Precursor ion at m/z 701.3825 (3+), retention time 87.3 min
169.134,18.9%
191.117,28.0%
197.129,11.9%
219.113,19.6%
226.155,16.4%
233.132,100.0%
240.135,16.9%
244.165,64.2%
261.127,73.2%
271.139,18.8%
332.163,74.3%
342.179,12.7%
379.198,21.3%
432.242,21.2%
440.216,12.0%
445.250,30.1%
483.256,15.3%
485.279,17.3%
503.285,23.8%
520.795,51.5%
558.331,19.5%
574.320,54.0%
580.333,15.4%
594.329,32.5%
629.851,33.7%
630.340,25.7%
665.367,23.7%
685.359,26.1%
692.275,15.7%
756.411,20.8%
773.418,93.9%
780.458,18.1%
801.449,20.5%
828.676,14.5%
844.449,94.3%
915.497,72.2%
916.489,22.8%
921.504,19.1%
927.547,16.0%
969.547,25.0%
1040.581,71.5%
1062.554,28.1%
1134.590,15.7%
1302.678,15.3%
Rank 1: M(+15.99)LAILKDPAAFAAAQAASTPK
Certainty: very high, 99%
Modifications: oxidation on M1; Chemical formula: C94H156N24O28S; Precursor mass error: +0.7 ppm; Intensity explained: 84%; Backbone bonds with an ion: 14 of 20; Source protein: 60S acidic ribosomal protein P0 (RvY_18550-1, A0A1D1W672); Residues: 265-285; Measured neutral mass: 2101.126 Da
Peak labels: a2 (233.132); y9 (844.449); y8 (773.418); b3 (332.163); b2 (261.127); y10 (915.497); b10 (1040.581); y2 (244.165); y6 (574.320); b10 2+ (520.795); b12 2+ (629.851); b11 2+ (594.329); b4 (445.250); y11 (1062.554); int(AF-CO) (191.117); y7-NH3 (685.359); b9 (969.547); y5 (503.285); b13 2+ (665.367); y4 (432.242); b15-NH3 2+ (756.411); b7 (801.449); int(AF) (219.113); b5 (558.331); y19 2+ (921.504); int(AAQ) (271.139); b9 2+ (485.279); int(PAA) (240.135); y2-H2O (226.155); int(AAAQ) (342.179); b2-CH4SO (197.129)

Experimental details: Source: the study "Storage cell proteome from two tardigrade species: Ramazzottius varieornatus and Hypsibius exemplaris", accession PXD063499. Species in the dataset: Ramazzottius varieornatus and Hypsibius exemplaris. Digestion: trypsin. The measurements used Orbitrap Exploris 480 as the mass spectrometer and HCD for fragmentation.